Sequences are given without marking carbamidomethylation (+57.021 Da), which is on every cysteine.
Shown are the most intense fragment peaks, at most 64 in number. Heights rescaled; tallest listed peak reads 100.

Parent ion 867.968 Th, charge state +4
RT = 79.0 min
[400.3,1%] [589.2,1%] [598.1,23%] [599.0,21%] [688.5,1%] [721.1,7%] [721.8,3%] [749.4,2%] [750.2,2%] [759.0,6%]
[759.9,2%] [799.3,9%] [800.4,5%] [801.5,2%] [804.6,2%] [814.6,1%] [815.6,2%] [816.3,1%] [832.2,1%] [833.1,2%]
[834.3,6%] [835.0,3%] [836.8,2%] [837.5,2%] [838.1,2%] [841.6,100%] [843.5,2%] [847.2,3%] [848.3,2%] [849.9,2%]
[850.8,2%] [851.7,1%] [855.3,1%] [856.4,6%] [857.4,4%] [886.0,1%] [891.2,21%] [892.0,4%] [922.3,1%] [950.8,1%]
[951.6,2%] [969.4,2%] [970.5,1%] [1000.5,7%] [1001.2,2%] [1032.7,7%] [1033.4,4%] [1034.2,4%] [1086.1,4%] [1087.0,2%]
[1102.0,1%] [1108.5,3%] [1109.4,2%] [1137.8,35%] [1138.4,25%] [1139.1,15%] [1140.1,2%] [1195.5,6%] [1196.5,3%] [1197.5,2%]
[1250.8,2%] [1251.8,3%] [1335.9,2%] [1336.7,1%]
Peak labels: 799.3 = y7 | 856.4 = y8 | 1195.5 = y11 | 598.1 = y11^2+ | 841.6 = y15^2+ | 1138.4 = y31^3+ | 1137.8 = b21^2+ | 1250.8 = b23^2+ | 891.2 = b25^3+ | 800.4 = y7 isotope | 857.4 = y8 isotope | 1196.5 = y11 isotope
Rank 1: GENLSLVVHGPGDIRLENYPIPELGPN[Deamidated]DVLLK
Conf.: 75%
Observed mass: 3467.843 Da

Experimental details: For digestion, trypsin was used. Which fragmentation method? CID. Fragment m/z values are accurate only to about 0.5.